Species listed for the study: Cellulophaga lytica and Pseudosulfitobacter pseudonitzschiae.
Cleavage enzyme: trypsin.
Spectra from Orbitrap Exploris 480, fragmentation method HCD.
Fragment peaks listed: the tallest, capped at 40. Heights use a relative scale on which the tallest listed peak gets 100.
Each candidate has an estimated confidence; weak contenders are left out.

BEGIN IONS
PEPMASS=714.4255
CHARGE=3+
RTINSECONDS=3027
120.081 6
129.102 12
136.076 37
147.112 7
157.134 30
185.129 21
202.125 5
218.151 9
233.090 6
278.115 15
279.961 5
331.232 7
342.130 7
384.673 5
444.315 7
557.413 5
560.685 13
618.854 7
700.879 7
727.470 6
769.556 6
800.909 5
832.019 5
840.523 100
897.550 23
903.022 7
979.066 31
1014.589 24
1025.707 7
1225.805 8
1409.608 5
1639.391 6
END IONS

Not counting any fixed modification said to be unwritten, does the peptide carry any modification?
No, none to report.

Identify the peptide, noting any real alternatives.
IAYNPEDLSLKQLVILLAK (secure)

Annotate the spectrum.
129.102 -> y1-H2O, 136.076 -> Imm-Y, 147.112 -> y1, 157.134 -> a2, 185.129 -> b2, 218.151 -> y2, 278.115 -> int YN, 331.232 -> y3, 342.130 -> int PED, 444.315 -> y4, 557.413 -> y5, 727.470 -> y13++, 769.556 -> y7, 832.019 -> y15-NH3++, 840.523 -> y15++, 897.550 -> y16++, 979.066 -> y17++, 1014.589 -> y18++, 1025.707 -> y9, 1225.805 -> y11

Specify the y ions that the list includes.
y1, y2, y3, y4, y5, y7, y9, y11, y13, y15, y16, y17 and y18.

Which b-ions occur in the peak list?
b2.